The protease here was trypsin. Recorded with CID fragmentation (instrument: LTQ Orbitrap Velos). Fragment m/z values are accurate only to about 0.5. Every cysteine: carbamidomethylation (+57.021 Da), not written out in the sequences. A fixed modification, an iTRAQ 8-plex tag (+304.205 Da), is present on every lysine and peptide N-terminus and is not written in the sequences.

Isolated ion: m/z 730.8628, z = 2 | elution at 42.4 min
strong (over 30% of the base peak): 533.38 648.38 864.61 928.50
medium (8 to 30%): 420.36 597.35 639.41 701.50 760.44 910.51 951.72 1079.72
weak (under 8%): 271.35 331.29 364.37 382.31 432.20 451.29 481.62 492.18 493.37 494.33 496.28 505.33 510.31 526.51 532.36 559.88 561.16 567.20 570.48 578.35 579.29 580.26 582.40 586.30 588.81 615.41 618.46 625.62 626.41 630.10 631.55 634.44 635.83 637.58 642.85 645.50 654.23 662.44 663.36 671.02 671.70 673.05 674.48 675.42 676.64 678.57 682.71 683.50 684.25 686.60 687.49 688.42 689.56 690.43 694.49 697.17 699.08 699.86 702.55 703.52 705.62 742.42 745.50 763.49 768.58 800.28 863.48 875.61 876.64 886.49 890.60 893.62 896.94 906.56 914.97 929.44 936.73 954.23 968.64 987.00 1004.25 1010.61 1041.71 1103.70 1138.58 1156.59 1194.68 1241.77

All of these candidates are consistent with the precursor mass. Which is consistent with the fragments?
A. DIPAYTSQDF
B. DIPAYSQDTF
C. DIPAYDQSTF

Best fit: B
The number of matched b and y ions is 10 for A, 14 for B and 10 for C.

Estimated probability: 0.99
Assigned peaks:
b2	533.38
y8	928.50
b5	864.61
b4	701.50
b1	420.36
y5	597.35
b7	1079.72
y8-H2O	910.51
y6	760.44
b6	951.72
b8	1194.68
y9	1041.71
y8 isotope	929.44
y4	510.31
y5-H2O	579.29
y6-H2O	742.42
b4 isotope	702.55